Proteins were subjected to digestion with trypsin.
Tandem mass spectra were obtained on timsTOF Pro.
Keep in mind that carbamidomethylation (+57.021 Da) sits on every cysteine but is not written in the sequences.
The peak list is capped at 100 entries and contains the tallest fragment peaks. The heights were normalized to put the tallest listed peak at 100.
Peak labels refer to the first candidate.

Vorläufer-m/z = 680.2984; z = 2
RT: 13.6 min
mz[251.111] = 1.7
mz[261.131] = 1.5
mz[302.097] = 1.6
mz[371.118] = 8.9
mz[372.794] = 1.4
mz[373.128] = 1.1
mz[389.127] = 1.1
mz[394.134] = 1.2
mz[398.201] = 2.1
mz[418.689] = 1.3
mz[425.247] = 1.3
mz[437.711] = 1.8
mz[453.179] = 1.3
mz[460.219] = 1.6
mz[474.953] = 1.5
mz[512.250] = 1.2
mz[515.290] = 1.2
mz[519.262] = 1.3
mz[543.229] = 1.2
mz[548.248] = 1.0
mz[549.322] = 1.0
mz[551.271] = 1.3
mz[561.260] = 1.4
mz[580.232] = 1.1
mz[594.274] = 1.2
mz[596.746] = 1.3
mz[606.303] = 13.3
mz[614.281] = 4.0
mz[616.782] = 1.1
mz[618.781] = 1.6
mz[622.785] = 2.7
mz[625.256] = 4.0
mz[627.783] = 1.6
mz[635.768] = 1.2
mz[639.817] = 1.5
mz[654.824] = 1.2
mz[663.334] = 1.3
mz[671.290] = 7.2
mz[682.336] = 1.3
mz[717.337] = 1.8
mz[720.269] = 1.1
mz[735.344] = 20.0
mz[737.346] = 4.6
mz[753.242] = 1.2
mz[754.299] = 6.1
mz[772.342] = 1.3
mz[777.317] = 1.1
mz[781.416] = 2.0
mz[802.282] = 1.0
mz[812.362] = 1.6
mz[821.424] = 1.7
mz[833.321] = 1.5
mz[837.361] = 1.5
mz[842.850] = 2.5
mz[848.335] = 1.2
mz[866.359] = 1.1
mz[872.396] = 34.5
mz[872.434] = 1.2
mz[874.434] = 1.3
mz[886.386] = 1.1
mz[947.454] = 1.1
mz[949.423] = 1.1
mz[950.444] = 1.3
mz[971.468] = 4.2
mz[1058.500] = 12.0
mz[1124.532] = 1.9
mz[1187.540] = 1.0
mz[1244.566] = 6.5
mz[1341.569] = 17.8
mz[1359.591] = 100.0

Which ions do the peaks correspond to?
y4 at 519.262; y5 at 606.303; y6 at 735.344; y7 at 872.396; y8 at 971.468; y9 at 1058.500; y10 at 1187.540; y10 2+ at 594.274; y11 at 1244.566; y11 2+ at 622.785; b3 at 302.097; b4 at 389.127; b6 at 625.256; b7 at 754.299; y6-H2O at 717.337; y11-NH3 2+ at 614.281; b4-H2O at 371.118; prec-H2O 2+ at 671.290; prec at 1359.591

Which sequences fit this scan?
DGESVHESACIR (prob. 99%)

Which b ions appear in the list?
b3, b4, b6 and b7.

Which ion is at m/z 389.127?
The annotation at m/z 389.127 is b4, which stands for the first 4 residues (DGES), charge 1+.

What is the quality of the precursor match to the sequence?
The mass error is -4.6 ppm, as the calculated m/z is 680.3015.

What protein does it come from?
Metalloproteinase inhibitor 4 (A0A8C1XTG3, Cyprinus carpio), residues 174 to 185 (not unique: other genes encoding it, 14).